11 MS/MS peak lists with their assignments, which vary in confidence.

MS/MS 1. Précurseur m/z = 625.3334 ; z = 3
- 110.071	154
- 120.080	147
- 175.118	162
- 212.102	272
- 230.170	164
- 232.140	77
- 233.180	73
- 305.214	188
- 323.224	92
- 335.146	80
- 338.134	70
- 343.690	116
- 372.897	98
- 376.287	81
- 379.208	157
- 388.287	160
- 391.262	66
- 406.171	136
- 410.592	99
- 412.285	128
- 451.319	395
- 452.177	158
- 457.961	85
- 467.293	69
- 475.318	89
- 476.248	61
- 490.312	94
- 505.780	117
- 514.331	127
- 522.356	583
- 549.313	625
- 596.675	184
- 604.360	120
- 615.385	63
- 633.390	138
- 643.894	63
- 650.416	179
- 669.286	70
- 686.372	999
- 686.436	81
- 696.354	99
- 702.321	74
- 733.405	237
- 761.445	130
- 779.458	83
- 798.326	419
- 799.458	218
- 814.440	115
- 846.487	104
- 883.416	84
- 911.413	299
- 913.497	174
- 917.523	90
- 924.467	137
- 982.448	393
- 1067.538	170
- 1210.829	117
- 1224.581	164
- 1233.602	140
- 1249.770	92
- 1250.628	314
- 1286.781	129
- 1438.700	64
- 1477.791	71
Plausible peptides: unassigned

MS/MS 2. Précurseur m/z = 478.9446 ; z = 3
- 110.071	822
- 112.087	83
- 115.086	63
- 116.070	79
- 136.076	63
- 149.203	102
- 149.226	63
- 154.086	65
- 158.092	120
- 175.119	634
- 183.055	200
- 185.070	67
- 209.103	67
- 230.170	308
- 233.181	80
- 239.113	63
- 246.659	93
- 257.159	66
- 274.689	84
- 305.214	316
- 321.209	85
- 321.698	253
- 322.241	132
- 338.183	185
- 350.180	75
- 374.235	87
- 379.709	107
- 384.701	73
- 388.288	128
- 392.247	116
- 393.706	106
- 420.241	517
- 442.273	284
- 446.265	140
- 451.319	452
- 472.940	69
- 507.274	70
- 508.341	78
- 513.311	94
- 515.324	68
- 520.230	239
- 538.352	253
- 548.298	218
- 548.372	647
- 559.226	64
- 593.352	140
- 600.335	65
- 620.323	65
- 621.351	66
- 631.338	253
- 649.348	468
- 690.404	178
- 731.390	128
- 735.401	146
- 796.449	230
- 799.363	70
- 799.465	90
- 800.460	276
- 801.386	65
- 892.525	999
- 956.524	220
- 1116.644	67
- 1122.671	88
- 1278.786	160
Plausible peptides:
1. [TMTpro]-DGATHTPK[TMTpro] (prob. 85%)
2. another sequence or form (prob. 15%)
Explained intensity: 36%
Ion assignments: y_1 +K[TMTpro] 451.319, y_2 +P 548.372, y_2^2+ 274.689, b_1 +[TMTpro]-D 420.241, b_3 +GA 548.298, b_4 +T 649.348, b_5^2+ +H 393.706, b_4-18 631.338, b_5-18^2+ 384.701, a_1 392.247, a_4 621.351, precursor-18^3+ 472.940, immonium H 110.071, cleaved tag 305.214

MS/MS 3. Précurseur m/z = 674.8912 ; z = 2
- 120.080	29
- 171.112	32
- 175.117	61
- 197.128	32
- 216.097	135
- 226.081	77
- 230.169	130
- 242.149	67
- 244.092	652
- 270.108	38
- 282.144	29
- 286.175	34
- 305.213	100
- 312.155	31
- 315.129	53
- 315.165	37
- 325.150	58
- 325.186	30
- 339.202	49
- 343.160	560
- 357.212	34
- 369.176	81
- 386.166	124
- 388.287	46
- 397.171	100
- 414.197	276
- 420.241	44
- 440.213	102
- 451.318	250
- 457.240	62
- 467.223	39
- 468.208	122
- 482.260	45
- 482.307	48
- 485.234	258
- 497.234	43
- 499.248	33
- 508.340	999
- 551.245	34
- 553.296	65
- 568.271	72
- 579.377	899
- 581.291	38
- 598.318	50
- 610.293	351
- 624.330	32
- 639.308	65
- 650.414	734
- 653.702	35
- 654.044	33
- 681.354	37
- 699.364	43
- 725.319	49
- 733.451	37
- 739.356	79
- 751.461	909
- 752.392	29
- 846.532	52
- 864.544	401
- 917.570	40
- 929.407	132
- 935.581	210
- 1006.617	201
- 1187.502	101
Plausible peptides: no peptide assigned

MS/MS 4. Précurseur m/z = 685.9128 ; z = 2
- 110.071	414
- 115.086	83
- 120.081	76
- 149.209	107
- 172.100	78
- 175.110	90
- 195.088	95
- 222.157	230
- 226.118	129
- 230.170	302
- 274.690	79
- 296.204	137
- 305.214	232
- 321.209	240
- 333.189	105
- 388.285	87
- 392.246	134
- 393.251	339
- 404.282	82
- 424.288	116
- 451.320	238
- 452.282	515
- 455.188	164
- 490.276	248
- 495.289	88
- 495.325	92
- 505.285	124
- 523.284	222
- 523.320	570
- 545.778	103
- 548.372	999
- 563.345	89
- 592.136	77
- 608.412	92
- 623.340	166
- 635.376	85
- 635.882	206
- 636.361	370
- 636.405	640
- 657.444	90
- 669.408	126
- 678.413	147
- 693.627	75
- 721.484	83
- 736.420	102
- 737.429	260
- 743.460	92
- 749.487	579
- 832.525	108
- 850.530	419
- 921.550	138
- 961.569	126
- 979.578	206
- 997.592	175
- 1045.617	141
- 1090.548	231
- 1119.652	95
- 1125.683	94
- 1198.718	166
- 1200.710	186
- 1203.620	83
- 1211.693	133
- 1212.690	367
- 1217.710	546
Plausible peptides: not identified

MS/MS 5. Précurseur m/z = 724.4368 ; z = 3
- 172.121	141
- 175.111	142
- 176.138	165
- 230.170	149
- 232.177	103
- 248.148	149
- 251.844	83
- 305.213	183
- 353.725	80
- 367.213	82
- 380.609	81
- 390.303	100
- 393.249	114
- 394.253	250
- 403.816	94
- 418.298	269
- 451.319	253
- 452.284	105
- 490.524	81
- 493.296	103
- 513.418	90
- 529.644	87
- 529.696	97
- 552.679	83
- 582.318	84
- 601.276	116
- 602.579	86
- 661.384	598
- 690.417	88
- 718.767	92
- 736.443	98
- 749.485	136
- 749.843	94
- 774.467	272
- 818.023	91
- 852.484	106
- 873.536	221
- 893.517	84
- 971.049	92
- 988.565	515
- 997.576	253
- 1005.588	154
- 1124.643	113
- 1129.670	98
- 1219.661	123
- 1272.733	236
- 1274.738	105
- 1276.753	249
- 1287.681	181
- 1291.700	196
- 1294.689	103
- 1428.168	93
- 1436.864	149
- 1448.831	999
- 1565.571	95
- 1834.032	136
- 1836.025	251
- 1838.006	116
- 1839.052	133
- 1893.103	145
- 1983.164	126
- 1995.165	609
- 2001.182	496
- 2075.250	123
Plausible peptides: no peptide assigned

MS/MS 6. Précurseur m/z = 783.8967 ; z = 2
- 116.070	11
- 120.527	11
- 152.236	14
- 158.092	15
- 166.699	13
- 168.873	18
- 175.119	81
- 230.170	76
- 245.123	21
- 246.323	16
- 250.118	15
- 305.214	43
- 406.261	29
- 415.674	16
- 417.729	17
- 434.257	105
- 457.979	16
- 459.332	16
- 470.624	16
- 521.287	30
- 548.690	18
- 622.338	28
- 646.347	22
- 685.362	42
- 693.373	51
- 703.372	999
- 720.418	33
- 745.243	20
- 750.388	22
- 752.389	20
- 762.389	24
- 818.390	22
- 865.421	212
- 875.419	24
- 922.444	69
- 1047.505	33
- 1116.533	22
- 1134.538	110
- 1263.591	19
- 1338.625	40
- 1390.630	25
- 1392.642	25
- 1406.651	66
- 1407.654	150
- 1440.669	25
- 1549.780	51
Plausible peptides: no peptide assigned

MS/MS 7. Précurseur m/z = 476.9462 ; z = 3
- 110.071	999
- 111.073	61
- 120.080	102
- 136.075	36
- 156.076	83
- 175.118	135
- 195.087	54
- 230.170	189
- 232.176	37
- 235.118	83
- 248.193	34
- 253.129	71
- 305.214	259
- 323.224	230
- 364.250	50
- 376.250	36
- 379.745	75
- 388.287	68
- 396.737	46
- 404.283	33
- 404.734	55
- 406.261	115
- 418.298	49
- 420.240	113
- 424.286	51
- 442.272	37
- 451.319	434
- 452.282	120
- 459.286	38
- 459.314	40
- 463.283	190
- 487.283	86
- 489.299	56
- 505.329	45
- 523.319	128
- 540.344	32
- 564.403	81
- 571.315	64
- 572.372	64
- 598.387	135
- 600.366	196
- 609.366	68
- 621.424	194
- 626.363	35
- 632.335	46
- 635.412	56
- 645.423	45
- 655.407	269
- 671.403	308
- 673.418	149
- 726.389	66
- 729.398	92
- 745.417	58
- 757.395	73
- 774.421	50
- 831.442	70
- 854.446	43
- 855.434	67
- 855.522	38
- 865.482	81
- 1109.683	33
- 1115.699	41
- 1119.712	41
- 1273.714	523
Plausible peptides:
1. [TMTpro]-FANHGFK[TMTpro] (prob. 95%)
Explained intensity: 39%
Ion assignments: y_1 +K[TMTpro] 451.319, y_2 +F 598.387, y_3 +G 655.407, y_4^2+ +H 396.737, b_1 +[TMTpro]-F 452.282, b_2 +A 523.319, b_4 +NH 774.421, b_5 +G 831.442, b_4-17 757.395, a_1 424.286, a_3 609.366, immonium H 110.071, immonium F 120.080, cleaved tag 305.214, immonium H isotope 111.073

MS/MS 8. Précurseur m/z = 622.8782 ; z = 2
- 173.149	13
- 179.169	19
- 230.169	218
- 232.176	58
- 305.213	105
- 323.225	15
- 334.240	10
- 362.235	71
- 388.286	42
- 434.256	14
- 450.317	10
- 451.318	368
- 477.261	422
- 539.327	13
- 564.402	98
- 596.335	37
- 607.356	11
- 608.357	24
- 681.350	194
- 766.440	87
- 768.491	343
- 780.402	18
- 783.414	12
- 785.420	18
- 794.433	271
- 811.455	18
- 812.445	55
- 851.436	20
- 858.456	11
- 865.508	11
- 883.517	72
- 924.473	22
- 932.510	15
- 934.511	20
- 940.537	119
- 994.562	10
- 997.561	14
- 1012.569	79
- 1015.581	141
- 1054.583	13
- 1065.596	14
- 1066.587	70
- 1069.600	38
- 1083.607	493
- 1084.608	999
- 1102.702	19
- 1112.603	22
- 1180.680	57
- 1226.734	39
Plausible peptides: unknown

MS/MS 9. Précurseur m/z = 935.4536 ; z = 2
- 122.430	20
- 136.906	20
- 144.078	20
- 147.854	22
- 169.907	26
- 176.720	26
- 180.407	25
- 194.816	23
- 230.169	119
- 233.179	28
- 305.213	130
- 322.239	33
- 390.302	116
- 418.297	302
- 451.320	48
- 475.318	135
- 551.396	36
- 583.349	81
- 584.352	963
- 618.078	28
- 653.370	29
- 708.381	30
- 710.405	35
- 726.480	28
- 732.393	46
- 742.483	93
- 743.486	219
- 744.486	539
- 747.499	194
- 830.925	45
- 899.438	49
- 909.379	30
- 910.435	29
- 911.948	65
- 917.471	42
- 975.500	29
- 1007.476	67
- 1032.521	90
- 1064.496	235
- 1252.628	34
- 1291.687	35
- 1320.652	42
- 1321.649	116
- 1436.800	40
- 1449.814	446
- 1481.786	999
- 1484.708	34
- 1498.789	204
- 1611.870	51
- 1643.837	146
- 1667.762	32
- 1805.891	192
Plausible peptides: unknown

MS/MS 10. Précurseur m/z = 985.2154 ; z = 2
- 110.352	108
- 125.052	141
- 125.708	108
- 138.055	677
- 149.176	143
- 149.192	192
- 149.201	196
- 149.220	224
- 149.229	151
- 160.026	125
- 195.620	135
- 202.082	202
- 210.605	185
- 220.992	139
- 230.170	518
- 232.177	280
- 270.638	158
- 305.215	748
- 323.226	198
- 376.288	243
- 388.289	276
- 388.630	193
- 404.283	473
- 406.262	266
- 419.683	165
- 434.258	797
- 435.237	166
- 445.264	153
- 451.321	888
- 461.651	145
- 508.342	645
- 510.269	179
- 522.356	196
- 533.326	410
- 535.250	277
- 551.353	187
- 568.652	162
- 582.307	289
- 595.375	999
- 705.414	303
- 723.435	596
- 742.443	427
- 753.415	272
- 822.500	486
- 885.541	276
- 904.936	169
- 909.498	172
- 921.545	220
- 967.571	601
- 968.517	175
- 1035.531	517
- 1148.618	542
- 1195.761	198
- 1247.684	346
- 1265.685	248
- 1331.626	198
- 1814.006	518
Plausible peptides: not identified

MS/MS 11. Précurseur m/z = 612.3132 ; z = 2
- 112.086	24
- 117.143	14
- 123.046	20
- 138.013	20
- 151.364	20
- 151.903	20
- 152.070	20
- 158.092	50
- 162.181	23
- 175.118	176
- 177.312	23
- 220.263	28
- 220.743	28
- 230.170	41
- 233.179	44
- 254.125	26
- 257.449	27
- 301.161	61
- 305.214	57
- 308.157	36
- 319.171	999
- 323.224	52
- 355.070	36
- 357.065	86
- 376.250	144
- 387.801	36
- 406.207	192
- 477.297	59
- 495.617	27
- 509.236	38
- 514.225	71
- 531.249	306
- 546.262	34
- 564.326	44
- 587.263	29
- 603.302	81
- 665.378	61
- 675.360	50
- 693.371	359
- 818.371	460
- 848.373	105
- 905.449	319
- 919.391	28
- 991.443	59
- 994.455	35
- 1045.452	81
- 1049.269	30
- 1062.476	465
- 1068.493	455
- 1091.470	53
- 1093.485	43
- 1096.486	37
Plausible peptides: no reliable match

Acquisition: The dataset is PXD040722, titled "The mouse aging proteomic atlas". Source species: Mus musculus. The protease here was trypsin. The spectra were recorded on Orbitrap Fusion Lumos.